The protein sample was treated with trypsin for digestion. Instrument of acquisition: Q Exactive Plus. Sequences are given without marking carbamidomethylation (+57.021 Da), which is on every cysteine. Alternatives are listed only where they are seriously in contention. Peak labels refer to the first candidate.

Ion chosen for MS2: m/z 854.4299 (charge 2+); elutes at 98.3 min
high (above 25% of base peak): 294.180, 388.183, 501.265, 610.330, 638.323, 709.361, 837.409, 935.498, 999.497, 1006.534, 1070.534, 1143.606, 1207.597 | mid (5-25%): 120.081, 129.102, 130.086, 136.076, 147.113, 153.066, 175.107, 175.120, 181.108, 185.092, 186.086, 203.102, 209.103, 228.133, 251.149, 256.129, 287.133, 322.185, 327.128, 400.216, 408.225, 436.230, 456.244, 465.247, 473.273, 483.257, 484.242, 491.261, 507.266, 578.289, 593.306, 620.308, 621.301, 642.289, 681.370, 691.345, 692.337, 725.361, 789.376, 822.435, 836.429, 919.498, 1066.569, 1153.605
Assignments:
| m/z | ion |
|---|---|
| 147.113 | y1 +K |
| 294.180 | y2 +F |
| 408.225 | y3 +N |
| 642.289 | y5 +SM[+15.9949] |
| 999.497 | y8 +PIF |
| 1070.534 | y9 +A |
| 1207.597 | y10 +H |
| 203.102 | b2 +TT |
| 388.183 | b4 +AN |
| 501.265 | b5 +L |
| 638.323 | b6 +H |
| 709.361 | b7 +A |
| 919.498 | b9 +PI |
| 1066.569 | b10 +F |
| 1153.605 | b11 +S |
| 129.102 | y1-H2O |
| 130.086 | y1-NH3 |
| 491.261 | y4-CH4SO |
| 578.289 | y5-CH4SO |
| 725.361 | y6-CH4SO |
| 935.498 | y8-CH4SO |
| 1006.534 | y9-CH4SO |
| 185.092 | b2-H2O |
| 256.129 | b3-H2O |
| 483.257 | b5-H2O |
| 484.242 | b5-NH3 |
| 620.308 | b6-H2O |
| 621.301 | b6-NH3 |
| 691.345 | b7-H2O |
| 692.337 | b7-NH3 |
| 175.107 | a2 |
| 473.273 | a5 |
| 610.330 | a6 |
| 681.370 | a7 |
| 822.435 | parent-CH4SO++ |
| 181.108 | internal HA-CO |
| 186.086 | internal AN |
| 209.103 | internal HA |
| 228.133 | internal NL |
| 251.149 | internal LH |
| 287.133 | internal TAN |
| 322.185 | internal LHA |
| 400.216 | internal TANL |
| 436.230 | internal ANLH |
| 120.081 | imm(F) |
Match: TTANLHAPIFSM[+15.9949]NFK
Posterior probability: 0.99
Mods: oxidation on M12
Elemental formula: C77H118N20O22S
Calculated monoisotopic mass: 1706.8450 Da
Matched intensity: 88%
Bonds covered: 11 of 14
Residues whose order the peaks leave open: A3-N4, P8-I9